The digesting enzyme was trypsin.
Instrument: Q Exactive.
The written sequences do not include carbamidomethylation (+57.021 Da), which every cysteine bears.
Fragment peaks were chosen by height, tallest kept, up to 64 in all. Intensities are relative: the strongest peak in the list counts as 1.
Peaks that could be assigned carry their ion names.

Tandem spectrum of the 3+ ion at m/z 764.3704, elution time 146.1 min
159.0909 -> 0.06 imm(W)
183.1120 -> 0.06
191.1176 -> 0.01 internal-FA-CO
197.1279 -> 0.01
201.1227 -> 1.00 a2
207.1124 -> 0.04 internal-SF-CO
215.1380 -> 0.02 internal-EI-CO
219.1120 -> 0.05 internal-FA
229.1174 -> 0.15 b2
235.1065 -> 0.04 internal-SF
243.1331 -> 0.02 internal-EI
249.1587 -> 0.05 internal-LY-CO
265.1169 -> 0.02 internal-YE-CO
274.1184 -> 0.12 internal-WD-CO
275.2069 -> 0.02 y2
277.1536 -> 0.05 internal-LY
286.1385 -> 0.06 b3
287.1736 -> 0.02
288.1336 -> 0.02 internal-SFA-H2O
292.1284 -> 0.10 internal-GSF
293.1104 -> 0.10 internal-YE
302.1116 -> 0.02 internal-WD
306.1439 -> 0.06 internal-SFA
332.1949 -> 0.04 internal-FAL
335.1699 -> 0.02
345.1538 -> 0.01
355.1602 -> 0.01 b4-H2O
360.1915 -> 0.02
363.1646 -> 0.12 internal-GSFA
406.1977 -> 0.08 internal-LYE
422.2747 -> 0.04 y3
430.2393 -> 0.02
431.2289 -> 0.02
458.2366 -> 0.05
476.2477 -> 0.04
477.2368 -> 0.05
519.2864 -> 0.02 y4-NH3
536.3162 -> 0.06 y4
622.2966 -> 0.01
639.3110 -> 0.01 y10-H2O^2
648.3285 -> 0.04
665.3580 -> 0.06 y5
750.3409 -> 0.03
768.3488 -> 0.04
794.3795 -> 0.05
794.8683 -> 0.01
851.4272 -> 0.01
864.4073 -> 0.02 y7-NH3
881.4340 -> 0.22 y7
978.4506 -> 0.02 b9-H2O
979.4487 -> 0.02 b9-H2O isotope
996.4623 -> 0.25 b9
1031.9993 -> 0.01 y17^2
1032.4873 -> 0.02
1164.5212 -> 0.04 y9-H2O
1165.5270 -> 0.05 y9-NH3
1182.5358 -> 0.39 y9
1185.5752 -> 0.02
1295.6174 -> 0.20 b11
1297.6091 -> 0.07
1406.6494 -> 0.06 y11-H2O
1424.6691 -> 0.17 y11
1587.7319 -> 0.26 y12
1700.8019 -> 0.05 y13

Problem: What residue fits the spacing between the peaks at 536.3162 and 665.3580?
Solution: The difference is 129.0418, which corresponds to glutamate (E), residue mass 129.0426.

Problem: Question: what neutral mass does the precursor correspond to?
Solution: Neutral mass = 3 × (m/z − 1.00728) = 2290.089 Da.

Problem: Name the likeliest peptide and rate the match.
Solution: DIGSFALYEIWDSEENFKK (confidence 99%)

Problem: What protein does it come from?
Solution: EF-hand domain-containing protein (MEDL_26286, A0A8S3S020), residues 338 to 356 (other genes whose proteins hold it: 1).

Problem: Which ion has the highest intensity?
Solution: m/z 201.1227 = a2; the first 2 residues (DI), charge 1+, minus CO.